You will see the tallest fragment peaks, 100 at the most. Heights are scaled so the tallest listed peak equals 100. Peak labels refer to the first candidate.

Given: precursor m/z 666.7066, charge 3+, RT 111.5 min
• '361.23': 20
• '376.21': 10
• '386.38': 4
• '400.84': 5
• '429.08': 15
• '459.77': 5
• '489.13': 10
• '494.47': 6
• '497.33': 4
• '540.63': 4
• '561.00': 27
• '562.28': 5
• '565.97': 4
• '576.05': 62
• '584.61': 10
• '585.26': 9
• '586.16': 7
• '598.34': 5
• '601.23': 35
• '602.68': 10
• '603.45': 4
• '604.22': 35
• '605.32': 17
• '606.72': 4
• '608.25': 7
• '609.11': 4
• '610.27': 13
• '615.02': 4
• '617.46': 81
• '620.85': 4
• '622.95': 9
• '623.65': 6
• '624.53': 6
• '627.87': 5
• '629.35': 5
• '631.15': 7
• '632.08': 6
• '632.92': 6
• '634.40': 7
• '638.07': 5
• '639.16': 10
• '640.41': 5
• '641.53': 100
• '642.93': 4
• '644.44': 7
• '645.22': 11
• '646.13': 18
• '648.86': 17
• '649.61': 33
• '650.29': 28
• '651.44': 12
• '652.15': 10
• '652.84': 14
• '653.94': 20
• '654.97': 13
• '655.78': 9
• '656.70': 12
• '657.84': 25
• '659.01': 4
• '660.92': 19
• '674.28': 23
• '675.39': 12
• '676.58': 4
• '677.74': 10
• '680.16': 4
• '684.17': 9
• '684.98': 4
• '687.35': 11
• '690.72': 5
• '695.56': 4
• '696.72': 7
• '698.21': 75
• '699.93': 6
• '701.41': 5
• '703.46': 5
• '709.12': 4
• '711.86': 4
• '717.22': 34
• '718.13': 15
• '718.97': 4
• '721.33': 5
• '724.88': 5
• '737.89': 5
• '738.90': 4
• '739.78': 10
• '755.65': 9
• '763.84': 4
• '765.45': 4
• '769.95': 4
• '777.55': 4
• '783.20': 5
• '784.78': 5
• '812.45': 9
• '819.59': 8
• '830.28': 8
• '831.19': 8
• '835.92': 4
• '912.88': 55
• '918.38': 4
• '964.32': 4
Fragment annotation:
361.23,y2
489.13,y3
576.05,b8-H2O 2+
604.22,y4
605.32,y4 iso1
641.53,b9 2+
660.92,p-H2O 3+
674.28,b4
675.39,b4 iso1
698.21,b10 2+
717.22,y5
718.13,y5 iso1
755.65,b11 2+
830.28,y6
912.88,b13 2+
918.38,b6
Matches:
#1 [TMT6plex]-IAFIPFSYLIDQWR 99%
Modifications: a TMT 6/10/11-plex tag on the N-terminus; Formula: C96[13C]4H145N20[15N]O22; Explained intensity: 39%; Backbone bonds with an ion: 8 of 13; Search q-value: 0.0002; Protein match: Angiotensin-converting enzyme (Ace, P09470); Residues: 1065-1078; Taxon: Mus musculus; Observed mass: 1997.098 Da; Residues whose order the peaks leave open: I1-I4, P5-F6, S7-Y8

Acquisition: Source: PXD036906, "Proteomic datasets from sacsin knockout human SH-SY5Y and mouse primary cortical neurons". Source organism: Mus musculus. Protease for the digest: trypsin. Spectra were acquired by CID fragmentation. Fragment m/z values are accurate only to about 0.5.